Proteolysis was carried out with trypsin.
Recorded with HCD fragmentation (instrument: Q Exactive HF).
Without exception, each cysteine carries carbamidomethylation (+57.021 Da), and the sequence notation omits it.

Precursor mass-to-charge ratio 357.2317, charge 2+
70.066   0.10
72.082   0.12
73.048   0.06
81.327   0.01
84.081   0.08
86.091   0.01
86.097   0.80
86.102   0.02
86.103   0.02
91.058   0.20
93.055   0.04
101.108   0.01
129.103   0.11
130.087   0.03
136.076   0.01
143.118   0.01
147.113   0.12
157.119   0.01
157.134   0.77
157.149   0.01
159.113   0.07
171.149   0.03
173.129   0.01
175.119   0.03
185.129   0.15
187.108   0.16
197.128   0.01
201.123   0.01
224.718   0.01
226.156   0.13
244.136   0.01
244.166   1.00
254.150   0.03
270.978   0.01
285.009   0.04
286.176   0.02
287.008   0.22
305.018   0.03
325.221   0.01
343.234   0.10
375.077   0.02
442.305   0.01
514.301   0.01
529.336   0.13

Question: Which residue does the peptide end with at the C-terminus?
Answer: Residue: lysine (K).

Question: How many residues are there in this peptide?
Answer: 7 residues long.

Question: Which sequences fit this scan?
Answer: {"ALSVVPK": 0.99}

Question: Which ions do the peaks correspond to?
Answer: [(70.066, "imm P"), (72.082, "imm V"), (84.081, "imm K-NH3"), (86.097, "imm L/I"), (101.108, "imm K"), (129.103, "y1-H2O"), (130.087, "y1-NH3"), (147.113, "y1"), (157.134, "a2"), (159.113, "int SV-CO"), (173.129, "int LS-CO"), (185.129, "b2"), (187.108, "int SV"), (197.128, "int VP"), (201.123, "int LS"), (226.156, "y2-H2O"), (244.166, "y2"), (254.150, "b3-H2O"), (286.176, "int SVV"), (325.221, "y3-H2O"), (343.234, "y3"), (442.305, "y4"), (529.336, "y5")]

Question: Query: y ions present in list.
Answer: y1, y2, y3, y4 and y5.

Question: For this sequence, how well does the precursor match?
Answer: Since the calculated m/z is 357.2314, the error works out to +0.7 ppm.